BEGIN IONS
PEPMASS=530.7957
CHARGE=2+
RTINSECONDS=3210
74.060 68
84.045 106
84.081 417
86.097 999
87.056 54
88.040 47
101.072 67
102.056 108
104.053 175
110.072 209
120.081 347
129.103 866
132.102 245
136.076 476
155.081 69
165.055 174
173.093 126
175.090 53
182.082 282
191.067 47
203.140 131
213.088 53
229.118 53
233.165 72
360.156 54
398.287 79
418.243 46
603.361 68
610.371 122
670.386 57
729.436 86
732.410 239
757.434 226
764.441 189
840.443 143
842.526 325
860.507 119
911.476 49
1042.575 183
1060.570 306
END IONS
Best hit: EAKERLMAL
Confidence: 99%
Modifications: none
Calculated monoisotopic mass: 1059.5747 Da
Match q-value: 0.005
Source protein: Optineurin (OPTN, Q96CV9)
Position in protein: 92-100
Precursor neutral mass: 1059.577 Da
Labelled peaks:
ion	m/z
immonium E-H2O	84.05
immonium K-NH3	84.08
immonium L/I	86.10
a1	102.06
immonium M	104.05
y1	132.10
a2	173.09
y2	203.14
y5	603.36
y6	732.41
b7-H2O	840.44
y7	860.51
b8-H2O	911.48

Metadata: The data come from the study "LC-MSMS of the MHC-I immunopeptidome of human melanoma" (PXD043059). The sample was taken from Homo sapiens. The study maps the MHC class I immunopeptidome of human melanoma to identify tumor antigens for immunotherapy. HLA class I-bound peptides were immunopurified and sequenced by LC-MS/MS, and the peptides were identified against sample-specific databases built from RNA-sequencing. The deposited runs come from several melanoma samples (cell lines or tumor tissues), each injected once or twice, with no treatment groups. Protease: none. Source instrument: orbitrap.